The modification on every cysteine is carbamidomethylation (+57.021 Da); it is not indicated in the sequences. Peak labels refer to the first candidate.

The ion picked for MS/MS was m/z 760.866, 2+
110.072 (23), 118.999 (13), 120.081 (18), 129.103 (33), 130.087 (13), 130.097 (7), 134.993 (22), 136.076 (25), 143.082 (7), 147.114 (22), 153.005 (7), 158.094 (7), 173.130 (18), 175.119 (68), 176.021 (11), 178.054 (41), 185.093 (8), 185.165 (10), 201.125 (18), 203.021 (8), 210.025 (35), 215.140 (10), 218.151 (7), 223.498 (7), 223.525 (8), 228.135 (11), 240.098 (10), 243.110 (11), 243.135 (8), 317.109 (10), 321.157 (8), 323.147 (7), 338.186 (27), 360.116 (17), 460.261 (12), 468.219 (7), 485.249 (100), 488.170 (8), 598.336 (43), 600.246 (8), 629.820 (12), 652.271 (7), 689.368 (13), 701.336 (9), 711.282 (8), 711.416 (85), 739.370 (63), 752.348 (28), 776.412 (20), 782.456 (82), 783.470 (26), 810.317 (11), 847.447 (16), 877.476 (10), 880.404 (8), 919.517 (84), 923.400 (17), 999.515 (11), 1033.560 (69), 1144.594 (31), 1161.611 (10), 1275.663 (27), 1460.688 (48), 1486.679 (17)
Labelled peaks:
* 175.12 = y1 +R
* 338.19 = y2 +Y
* 485.25 = y3 +F
* 598.34 = y4 +I
* 711.42 = y5 +L
* 782.46 = y6 +A
* 919.52 = y7 +H
* 460.26 = y7 2+
* 1033.56 = y8 +N
* 1161.61 = y9 +Q
* 1275.66 = y10 +N
* 360.12 = b3 +(+43.01)-SDN
* 488.17 = b4 +Q
* 810.32 = b7 +NHA
* 923.40 = b8 +L
* 158.09 = y1-NH3
* 321.16 = y2-NH3
* 468.22 = y3-NH3
* 1144.59 = y9-NH3
* 629.82 = y10-NH3 2+
* 752.35 = p-NH3 2+
* 243.11 = int NQ
* 323.15 = int NHA
* 110.07 = H immonium
* 120.08 = F immonium
* 136.08 = Y immonium
Sequence: (+43.01)-SDNQNHALIFYR 90%
Formula: C66H97N21O21
Theoretical neutral mass: 1519.7168 Da
Explained intensity: 58%
Bond coverage: 10 of 11
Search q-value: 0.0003
Order taken from the database: S1-D2

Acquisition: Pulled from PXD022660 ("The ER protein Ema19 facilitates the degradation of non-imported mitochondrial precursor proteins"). The study covers Chlamydomonas reinhardtii and Saccharomyces cerevisiae. The study asks how the ER membrane protein Ema19 affects the fate of mitochondrial precursor proteins that fail to be imported in yeast. Sample details: material: cell lysate; medium: full medium with 2% glucose; extract: GFP-Trap co-immunoprecipitation, on-bead tryptic digest. The protease here was trypsin. The peptides were measured on Q Exactive HF. The software merged each recognised isotope cluster into one peak at charge 1.